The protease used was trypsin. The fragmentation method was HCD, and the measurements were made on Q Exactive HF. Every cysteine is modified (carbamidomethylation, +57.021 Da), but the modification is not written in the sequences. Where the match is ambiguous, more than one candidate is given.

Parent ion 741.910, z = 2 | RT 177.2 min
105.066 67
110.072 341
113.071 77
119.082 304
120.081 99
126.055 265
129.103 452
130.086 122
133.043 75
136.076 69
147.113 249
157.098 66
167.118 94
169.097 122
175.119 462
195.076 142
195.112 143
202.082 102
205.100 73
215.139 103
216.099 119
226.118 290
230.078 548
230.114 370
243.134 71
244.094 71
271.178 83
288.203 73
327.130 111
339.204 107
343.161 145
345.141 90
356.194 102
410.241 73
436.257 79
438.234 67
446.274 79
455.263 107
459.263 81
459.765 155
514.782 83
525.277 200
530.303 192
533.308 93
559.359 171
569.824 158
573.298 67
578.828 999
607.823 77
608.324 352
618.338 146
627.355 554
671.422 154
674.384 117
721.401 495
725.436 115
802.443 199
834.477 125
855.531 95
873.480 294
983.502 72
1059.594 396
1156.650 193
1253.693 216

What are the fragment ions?
110.072: imm. H | 129.103: y1-H2O | 130.086: y1-NH3 | 147.113: y1 | 157.098: int. VG | 167.118: int. PP-CO | 195.112: int. PP | 226.118: int. QP | 230.114: b2 | 339.204: int. PQL | 436.257: int. PPQL | 438.234: int. PVGPS | 525.277: y5 | 530.303: y10^2 | 533.308: int. PPPQL | 569.824: y11-H2O^2 | 578.828: y11^2 | 627.355: y12^2 | 721.401: y7 | 834.477: y8 | 1059.594: y10 | 1156.650: y11 | 1253.693: y12

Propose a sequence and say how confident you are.
TQPPPQLPVGPSHK
Est. probability: 99%
Lower-ranked matches: none close